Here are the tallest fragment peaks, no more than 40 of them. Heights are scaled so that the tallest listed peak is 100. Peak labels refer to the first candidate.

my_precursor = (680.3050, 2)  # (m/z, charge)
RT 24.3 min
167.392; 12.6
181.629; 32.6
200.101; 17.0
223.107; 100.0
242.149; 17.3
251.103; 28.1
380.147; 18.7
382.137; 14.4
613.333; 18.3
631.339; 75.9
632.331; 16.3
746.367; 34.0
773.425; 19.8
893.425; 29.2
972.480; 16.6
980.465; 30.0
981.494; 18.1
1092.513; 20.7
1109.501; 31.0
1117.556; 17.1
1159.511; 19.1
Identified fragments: y6 631.339; y7 746.367; y8 893.425; y9 980.465; y10 1109.501; b2 251.103; b3 380.147; y6-H2O 613.333; a2 223.107
Proposed peptide: SYESFDPATNTK (0.90)
Mods: none | Molecular formula: C59H86N14O23 | Calculated mass: 1358.5990 Da | Precursor mass error: -2.6 ppm | Explained intensity: 62% | From protein: Intermembrane lipid transfer protein VPS13 (VPS13, Q07878) | Measured neutral mass: 1358.595 Da | Order not shown by the fragments: S1-Y2, P7-K12

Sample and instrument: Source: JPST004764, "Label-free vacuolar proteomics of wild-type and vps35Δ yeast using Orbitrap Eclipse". Sample organism: Saccharomyces cerevisiae. The sample: strain: BY4741; material: isolated vacuoles; genotype: wild type; time: stationary phase. Proteolysis: trypsin. Mass spectrometer: Orbitrap Eclipse. Fragmentation method: HCD.